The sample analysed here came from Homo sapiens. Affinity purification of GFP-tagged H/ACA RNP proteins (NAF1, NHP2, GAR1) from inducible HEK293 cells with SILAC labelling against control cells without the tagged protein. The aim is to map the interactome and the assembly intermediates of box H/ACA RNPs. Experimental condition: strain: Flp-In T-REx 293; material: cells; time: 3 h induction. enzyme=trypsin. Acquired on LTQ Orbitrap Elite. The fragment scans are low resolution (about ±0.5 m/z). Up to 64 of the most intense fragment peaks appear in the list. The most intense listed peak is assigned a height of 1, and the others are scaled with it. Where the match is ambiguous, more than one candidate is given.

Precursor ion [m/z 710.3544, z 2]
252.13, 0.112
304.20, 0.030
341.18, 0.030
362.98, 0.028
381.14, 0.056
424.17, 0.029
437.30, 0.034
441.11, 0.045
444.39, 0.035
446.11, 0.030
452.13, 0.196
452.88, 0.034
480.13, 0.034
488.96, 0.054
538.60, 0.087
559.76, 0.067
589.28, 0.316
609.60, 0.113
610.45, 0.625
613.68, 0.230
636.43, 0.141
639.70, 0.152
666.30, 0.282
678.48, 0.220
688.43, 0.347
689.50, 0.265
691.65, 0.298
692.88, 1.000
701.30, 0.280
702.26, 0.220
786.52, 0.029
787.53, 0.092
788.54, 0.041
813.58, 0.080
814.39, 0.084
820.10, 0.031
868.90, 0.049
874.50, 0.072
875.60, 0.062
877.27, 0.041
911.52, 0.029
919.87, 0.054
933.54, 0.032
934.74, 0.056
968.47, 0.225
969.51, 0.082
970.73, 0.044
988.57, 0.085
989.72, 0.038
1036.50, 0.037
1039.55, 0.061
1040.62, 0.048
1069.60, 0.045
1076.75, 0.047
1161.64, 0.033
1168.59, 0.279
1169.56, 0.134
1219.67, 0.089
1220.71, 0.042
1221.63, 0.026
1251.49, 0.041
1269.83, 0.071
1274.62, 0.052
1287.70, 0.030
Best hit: AEGSSNSVVHAETK[Label:2H(4)] - 0.99
Modifications: a SILAC label on K14 | Theoretical neutral mass: 1418.6939 Da | Share of listed intensity explained: 44% | Bond coverage: 10 of 13 | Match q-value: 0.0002 | Protein: Cyclin-dependent kinase 12 (CDK12, Q9NYV4) | Protein's organism: Homo sapiens | Neutral mass: 1418.694 Da | Order taken from the database: A1-E2, G3-S4, T13-K14
Peak annotations: 252.13 = y(2) | 381.14 = y(3) | 452.13 = y(4) | 538.60 = y(10)++ | 589.28 = y(5) | 610.45 = y(12)++ | 688.43 = y(6) | 701.30 = p-H2O++ | 787.53 = y(7) | 788.54 = y(7) M+1 | 814.39 = b(9)-NH3 | 874.50 = y(8) | 968.47 = b(10) | 969.51 = b(10) M+1 | 988.57 = y(9) | 989.72 = y(9) M+1 | 1039.55 = b(11) | 1040.62 = b(11) M+1 | 1168.59 = b(12) | 1169.56 = b(12) M+1 | 1219.67 = y(12) | 1220.71 = y(12) M+1